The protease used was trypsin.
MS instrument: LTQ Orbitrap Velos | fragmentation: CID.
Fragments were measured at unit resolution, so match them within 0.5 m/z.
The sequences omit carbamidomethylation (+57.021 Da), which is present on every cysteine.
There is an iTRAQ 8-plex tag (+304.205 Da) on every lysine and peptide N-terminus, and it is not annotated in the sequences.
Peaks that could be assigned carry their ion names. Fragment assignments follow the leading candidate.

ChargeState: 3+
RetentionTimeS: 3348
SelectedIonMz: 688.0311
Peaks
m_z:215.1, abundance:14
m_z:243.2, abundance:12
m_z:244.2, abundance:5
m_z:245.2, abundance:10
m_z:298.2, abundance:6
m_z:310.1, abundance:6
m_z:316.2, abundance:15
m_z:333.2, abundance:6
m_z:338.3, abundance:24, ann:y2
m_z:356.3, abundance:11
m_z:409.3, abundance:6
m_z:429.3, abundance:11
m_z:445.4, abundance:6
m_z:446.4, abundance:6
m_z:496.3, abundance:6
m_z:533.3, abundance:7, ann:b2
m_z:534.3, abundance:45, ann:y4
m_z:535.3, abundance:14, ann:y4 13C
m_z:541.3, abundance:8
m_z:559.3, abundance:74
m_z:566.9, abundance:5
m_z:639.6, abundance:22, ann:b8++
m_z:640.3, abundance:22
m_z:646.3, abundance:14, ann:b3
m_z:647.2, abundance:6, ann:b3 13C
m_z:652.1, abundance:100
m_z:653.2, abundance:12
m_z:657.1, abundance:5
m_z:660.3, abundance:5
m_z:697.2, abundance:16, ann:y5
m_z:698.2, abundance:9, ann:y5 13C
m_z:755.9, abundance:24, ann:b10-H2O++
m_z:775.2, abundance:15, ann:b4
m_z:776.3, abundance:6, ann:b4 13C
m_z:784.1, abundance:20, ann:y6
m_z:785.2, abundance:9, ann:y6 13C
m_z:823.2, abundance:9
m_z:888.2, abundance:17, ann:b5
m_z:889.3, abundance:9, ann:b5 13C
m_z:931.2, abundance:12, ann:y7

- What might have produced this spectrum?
  EVIEIDQFSYPVYR
Match probability: 99%

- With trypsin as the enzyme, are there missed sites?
  No missed cleavages.

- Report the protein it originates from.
  RCC1 and BTB domain-containing protein 1 (Rcbtb1, A6KHE8, Rattus norvegicus), residues 409 to 422.

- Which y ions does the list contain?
  y2, y4, y5, y6 and y7.

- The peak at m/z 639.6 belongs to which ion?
  What appears at m/z 639.6 is b8++, namely the first 8 residues (EVIEIDQF), charge 2+.